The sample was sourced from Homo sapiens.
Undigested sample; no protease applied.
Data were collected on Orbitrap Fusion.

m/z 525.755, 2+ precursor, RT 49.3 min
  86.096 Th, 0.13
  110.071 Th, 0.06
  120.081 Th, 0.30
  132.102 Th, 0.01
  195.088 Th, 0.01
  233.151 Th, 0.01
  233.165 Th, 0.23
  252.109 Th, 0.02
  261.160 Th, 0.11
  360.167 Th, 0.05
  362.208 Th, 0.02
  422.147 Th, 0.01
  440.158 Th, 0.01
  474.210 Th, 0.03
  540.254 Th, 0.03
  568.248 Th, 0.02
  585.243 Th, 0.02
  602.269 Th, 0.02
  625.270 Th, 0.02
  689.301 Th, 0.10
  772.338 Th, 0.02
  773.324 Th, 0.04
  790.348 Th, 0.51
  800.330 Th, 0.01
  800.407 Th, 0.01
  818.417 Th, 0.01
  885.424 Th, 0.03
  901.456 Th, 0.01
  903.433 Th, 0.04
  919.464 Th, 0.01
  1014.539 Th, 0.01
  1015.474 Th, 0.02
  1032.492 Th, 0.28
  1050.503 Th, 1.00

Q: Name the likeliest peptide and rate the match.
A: FLTSQNHGF
Certainty: very strong
Other contenders: none found

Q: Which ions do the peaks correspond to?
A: 86.096 is Imm-L/I | 110.071 is Imm-H | 120.081 is Imm-F | 195.088 is int HG | 233.165 is a2 | 252.109 is int NH | 261.160 is b2 | 360.167 is y3 | 362.208 is b3 | 474.210 is y4 | 585.243 is y5-NH3 | 602.269 is y5 | 689.301 is y6 | 772.338 is y7-H2O | 773.324 is y7-NH3 | 790.348 is y7 | 885.424 is b8 | 903.433 is y8 | 1050.503 is p

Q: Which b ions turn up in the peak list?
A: b2, b3 and b8.